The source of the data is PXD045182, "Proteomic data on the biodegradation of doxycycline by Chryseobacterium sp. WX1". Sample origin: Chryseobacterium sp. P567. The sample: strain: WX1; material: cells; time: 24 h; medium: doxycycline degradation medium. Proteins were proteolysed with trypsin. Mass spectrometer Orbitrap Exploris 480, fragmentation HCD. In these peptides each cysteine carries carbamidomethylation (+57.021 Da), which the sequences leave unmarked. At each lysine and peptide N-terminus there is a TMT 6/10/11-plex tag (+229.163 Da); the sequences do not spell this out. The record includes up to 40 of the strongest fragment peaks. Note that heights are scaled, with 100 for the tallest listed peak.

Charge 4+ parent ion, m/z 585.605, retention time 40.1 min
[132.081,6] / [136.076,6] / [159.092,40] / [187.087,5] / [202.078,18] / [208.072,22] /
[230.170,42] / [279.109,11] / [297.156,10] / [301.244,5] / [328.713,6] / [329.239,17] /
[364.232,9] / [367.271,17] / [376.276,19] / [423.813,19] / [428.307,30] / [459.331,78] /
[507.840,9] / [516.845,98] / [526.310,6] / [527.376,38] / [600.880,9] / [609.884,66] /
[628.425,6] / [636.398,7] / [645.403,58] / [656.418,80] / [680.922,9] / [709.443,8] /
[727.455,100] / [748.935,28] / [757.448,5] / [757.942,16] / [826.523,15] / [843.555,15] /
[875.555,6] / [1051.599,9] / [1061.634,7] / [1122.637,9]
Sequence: no reliable match
Precursor neutral mass: 2338.391 Da